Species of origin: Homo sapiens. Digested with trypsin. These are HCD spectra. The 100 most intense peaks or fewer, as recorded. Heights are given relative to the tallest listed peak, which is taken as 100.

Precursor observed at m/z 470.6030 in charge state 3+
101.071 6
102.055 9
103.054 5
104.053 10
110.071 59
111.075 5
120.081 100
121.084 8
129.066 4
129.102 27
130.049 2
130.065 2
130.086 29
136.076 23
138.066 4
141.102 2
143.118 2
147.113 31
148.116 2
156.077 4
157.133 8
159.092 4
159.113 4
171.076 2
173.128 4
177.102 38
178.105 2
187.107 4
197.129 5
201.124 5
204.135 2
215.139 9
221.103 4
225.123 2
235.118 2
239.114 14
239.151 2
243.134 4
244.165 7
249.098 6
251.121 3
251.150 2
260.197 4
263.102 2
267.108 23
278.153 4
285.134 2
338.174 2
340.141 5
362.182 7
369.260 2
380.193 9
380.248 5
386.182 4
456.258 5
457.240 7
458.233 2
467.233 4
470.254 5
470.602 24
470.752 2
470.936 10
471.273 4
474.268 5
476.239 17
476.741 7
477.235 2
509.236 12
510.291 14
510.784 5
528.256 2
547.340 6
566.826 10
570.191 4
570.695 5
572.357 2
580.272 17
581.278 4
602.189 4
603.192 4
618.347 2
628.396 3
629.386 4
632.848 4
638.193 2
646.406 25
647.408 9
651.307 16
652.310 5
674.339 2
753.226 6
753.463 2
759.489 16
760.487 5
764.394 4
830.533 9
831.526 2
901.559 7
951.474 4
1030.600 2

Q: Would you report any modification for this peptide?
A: No, none.

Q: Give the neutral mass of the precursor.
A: Mass (neutral) 1408.787 Da, computed as (m/z − 1.00728) × 3.

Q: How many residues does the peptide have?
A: Number of residues: 12.

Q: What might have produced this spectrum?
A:
1. HEIEAAIVRIMK	secure, 99%

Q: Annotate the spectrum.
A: 102.055: imm E; 104.053: imm M; 110.071: imm H; 111.075: imm H iso1; 129.102: y1-H2O+; 130.086: y1-NH3+; 147.113: y1+; 148.116: y1+ iso1; 215.139: int EI-CO; 225.123: int EI-H2O; 239.114: a2+; 243.134: int EI; 249.098: b2-H2O+; 267.108: b2+; 278.153: y2+; 362.182: b3-H2O+; 369.260: int IVR; 380.193: b3+; 380.248: y6++; 470.602: precursor+++; 470.936: precursor+++ iso1; 471.273: precursor+++ iso2; 509.236: b4+; 510.291: b9++; 547.340: y4+; 566.826: b10++; 572.357: y10++; 580.272: b5+; 581.278: b5+ iso1; 629.386: y5-NH3+; 646.406: y5+; 647.408: y5+ iso1; 651.307: b6+; 652.310: b6+ iso1; 759.489: y6+; 760.487: y6+ iso1; 764.394: b7+; 830.533: y7+; 901.559: y8+; 1030.600: y9+

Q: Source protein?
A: Cullin-3 (CUL3, Q13618), residues 701 to 712.

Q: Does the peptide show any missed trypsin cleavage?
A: 1 found, after R9.